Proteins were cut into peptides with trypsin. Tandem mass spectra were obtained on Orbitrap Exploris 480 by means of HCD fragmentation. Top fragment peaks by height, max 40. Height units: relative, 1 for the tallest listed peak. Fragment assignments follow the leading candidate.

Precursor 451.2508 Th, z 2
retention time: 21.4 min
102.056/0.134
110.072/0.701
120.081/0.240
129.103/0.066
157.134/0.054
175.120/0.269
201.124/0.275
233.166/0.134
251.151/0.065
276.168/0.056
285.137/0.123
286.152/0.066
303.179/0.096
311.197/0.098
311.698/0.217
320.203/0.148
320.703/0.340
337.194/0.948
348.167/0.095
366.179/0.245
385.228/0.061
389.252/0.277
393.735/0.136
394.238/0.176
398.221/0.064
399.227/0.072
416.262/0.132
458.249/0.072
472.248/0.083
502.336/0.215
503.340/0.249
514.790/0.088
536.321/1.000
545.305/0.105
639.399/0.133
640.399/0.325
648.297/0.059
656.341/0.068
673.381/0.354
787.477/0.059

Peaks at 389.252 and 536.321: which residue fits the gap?
A gap of 147.069 fits phenylalanine (F), residue mass 147.068.

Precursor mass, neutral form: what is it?
(m/z − 1.00728) × 2 = 900.487 Da.

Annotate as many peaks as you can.
175.120 (y1 +R), 276.168 (y2 +T), 389.252 (y3 +I), 536.321 (y4 +F), 673.381 (y5 +H), 337.194 (y5²⁺), 393.735 (y6²⁺ +L), 366.179 (b3 +DLH), 348.167 (b3-H2O), 201.124 (a2), 251.151 (int LH), 285.137 (int HF), 398.221 (int LHF), 110.072 (immonium H), 120.081 (immonium F)

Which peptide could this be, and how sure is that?
- DLHFITR | near certain

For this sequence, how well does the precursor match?
A theoretical m/z of 451.2482 puts the error at +5.9 ppm.